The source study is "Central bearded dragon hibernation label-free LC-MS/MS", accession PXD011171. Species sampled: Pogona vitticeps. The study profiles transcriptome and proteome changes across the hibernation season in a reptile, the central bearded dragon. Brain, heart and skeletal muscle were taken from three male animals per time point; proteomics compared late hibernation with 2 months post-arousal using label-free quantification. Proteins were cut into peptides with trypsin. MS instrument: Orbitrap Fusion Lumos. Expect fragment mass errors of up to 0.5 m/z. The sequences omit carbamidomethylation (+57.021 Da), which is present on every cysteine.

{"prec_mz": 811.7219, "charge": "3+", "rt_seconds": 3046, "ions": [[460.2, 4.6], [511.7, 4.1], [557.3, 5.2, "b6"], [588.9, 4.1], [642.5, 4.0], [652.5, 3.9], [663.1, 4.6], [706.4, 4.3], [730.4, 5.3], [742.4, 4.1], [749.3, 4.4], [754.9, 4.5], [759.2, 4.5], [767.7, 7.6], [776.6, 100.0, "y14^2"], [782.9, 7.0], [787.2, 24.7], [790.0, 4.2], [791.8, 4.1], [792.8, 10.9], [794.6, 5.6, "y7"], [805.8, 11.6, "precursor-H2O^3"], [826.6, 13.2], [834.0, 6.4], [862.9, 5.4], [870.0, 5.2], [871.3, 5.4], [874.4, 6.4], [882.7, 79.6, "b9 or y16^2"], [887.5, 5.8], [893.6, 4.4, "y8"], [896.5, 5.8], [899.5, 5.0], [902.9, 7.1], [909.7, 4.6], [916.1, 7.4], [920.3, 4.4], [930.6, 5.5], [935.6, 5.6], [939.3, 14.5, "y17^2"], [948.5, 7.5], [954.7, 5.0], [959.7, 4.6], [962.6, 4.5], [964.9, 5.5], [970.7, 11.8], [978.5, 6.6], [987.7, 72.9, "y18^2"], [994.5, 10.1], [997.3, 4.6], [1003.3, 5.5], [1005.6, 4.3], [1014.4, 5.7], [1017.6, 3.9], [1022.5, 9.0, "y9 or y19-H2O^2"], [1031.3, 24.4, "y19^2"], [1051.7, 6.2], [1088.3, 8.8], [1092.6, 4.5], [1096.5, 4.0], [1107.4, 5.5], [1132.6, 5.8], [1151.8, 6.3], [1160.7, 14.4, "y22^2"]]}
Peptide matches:
- IGSDSPLPDPETSDEVGTSFRAR, probability 99%
Mods: none | Explained intensity: 51% | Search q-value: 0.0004 | From protein: Bcl2-associated agonist of cell death isoform X1 (BAD, A0ABM5F422) | Residues: 52-74 | Species: Pogona vitticeps | Order not fixed by the main ion series: G2-D4, L7-D9, P10-E15, G17-R23